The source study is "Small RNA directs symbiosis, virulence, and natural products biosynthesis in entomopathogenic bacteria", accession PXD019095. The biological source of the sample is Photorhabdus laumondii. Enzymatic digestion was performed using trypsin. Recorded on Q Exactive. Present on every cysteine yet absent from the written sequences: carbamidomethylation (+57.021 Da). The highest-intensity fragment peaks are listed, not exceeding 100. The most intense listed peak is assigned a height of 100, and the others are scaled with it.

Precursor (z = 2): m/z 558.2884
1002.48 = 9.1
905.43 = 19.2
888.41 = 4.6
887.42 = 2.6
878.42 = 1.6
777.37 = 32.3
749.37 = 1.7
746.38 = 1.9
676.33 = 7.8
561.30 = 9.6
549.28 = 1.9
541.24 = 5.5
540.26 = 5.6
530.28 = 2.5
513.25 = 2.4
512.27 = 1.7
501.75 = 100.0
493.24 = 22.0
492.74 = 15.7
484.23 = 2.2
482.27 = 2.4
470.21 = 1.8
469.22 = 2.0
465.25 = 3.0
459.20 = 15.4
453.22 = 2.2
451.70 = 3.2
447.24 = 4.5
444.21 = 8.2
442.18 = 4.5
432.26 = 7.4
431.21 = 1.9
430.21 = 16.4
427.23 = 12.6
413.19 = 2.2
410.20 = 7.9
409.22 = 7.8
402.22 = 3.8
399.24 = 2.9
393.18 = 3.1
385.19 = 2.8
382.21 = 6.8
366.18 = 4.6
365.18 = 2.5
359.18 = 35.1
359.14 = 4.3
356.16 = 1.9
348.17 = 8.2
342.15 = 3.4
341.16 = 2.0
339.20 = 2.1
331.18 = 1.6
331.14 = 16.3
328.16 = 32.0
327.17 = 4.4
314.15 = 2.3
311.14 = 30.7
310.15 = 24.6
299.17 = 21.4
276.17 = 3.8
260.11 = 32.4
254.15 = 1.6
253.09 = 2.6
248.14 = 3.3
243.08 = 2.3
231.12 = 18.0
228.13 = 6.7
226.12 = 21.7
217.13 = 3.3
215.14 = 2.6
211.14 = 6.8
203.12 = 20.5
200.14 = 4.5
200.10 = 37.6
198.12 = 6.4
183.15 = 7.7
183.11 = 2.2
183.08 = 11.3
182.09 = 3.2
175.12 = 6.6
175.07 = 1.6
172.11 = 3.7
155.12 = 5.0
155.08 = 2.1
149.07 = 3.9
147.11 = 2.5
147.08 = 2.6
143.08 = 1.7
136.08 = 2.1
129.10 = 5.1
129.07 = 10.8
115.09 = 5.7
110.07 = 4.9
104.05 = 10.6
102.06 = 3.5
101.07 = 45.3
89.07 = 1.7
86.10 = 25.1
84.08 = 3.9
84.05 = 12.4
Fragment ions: 175.12 = y1 +R, 276.17 = y2 +T, 432.26 = y4 +GV, 561.30 = y5 +E, 676.33 = y6 +D, 777.37 = y7 +T, 905.43 = y8 +Q, 453.22 = y8^2+, 1002.48 = y9 +P, 501.75 = y9^2+, 211.14 = b2 +IP, 339.20 = b3 +Q, 887.42 = y8-H2O, 888.41 = y8-NH3, 444.21 = y8-H2O^2+, 492.74 = y9-H2O^2+, 493.24 = y9-NH3^2+, 183.15 = a2, 549.28 = parent-H2O^2+, 327.17 = internal-PQT, 84.05 = imm(E-H2O), 86.10 = imm(L/I), 101.07 = imm(Q), 102.06 = imm(E)
Possible sequences:
#1 IPQTDEGVTR | 0.99
Modified residues: none | Cleavages seen: 8 of 9 | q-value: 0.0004 | From protein: DUF3383 family protein (GPY51_13675, A0A6L9JKJ2) | Species: Photorhabdus laumondii | Neutral mass: 1114.562 Da | Order not fixed by the main ion series: G7-V8